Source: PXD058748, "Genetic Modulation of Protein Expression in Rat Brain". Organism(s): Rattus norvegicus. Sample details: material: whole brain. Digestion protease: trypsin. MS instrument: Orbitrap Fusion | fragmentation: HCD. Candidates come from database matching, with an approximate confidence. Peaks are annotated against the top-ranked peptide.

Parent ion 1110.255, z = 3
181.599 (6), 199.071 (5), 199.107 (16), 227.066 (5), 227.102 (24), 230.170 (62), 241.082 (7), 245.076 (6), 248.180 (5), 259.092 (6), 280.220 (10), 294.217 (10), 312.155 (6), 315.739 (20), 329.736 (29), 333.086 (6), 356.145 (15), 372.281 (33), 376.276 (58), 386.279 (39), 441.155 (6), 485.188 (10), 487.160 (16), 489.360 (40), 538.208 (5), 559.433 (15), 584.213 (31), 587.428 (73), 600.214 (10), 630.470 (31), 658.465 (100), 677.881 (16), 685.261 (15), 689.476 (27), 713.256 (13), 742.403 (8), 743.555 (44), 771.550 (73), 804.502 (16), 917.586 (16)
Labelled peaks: 376.276 -> y1 +K[+229.1629], 489.360 -> y2 +I, 689.476 -> y4 +TV, 804.502 -> y5 +D, 917.586 -> y6 +L, 587.428 -> b1 +[+229.1629]-K[+229.1629], 294.217 -> b1^2, 658.465 -> b2 +A, 329.736 -> b2^2, 771.550 -> b3 +I, 386.279 -> b3^2, 677.881 -> b9^2, 742.403 -> b10^2 +E, 559.433 -> a1, 630.470 -> a2, 743.555 -> a3, 199.107 -> int(EP-CO), 227.066 -> int(DE-H2O), 227.102 -> int(EP), 241.082 -> int(EE-H2O), 245.076 -> int(DE), 259.092 -> int(EE), 333.086 -> int(C[+57.0215]GD), 356.145 -> int(EPE), 485.188 -> int(EPEE), 487.160 -> int(PGC[+57.0215]GD), 584.213 -> int(PPGC[+57.0215]GD), 600.214 -> int(PEEED), 230.170 -> tag ion
Leading candidate: [+229.1629]-K[+229.1629]AIPPGC[+57.0215]GDEPEEEDESILDTVIK[+229.1629]
Posterior probability: 0.90
Mods: a TMT 6/10/11-plex tag on the N-terminus, a TMT 6/10/11-plex tag on K1, carbamidomethylation on C7 and a TMT 6/10/11-plex tag on K24
Monoisotopic mass: 3327.7364 Da
Share of listed intensity explained: 87%
Bond coverage: 10 of 23
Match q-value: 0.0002
Precursor neutral mass: 3327.743 Da